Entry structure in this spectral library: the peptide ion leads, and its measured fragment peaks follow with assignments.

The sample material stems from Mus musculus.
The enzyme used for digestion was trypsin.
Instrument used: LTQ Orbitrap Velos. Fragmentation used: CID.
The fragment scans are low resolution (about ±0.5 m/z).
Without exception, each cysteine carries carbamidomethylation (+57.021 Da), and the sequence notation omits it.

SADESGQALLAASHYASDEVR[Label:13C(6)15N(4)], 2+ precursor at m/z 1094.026
[413.4] 19 "y3", [615.5] 11 "y5", [686.3] 11 "y6", [687.6] 10
[728.5] 19 "b8-H2O", [813.9] 12, [849.5] 33 "y7", [955.6] 14
[986.6] 21 "y8", [987.6] 25, [1037.8] 18, [1043.5] 10 "b11"
[1053.9] 10, [1055.5] 21 "y9-H2O", [1059.4] 38, [1060.0] 12
[1144.6] 100 "y10", [1145.6] 33 "y10 M+1", [1214.8] 13, [1215.6] 85 "y11"
[1216.6] 79 "y11 M+1", [1217.6] 10, [1328.7] 71 "y12", [1329.7] 44 "y12 M+1"
[1330.7] 16, [1379.4] 13, [1431.8] 11, [1441.8] 44 "y13"
[1442.8] 26 "y13 M+1", [1443.7] 16, [1452.9] 12, [1501.8] 13 "b15"
[1502.9] 12 "b15 M+1", [1512.8] 14 "y14", [1513.9] 13 "y14 M+1", [1572.9] 12 "b16"
[1642.3] 11, [1659.9] 10 "b17", [1698.2] 11, [1775.9] 14
Estimated confidence: 99%